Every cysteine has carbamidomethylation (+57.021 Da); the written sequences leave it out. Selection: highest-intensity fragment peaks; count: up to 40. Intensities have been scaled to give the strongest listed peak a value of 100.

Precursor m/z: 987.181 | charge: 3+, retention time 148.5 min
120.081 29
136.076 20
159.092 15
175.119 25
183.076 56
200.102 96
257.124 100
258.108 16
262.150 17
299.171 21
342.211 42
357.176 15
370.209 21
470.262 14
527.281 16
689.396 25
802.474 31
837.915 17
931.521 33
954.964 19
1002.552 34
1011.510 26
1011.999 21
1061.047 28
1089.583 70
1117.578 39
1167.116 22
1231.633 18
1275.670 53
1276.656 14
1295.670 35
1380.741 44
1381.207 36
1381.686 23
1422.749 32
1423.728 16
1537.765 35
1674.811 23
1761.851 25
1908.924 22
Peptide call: AQGIQEVLVIFSHDFWSAEINSLISR 99%
Modified residues: none
Molecular formula: C135H207N35O40
Intensity explained: 88%
Bond coverage: 20 of 25
Residues whose order the peaks leave open: A1-Q2, D14-F15, N21-I24
Explained peaks: b3 (257.124); b2 (200.102); y10 (1089.583); b2-NH3 (183.076); y11 (1275.670); y24 2+ (1380.741); a4 (342.211); y19 2+ (1117.578); y13 (1537.765); y22 2+ (1295.670); y9 (1002.552); y8 (931.521); b13 (1422.749); y7 (802.474); F immonium (120.081); y18 2+ (1061.047); y17 2+ (1011.510); y1 (175.119); y15 (1761.851); y6 (689.396); y14 (1674.811); y20 2+ (1167.116); y16 (1908.924); b4 (370.209); internal-QGI (299.171); y16 2+ (954.964); y21 2+ (1231.633); y2 (262.150); y14 2+ (837.915); internal-QE (258.108); W immonium (159.092); internal-QEV (357.176); internal-IQEV (470.262)

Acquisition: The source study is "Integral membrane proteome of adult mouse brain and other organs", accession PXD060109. Species sampled: Mus musculus. Experimental condition: genotype: wild type; material: intestine; extract: integral membrane fraction (carbonate-extracted); time: adult. Proteins were proteolysed with trypsin.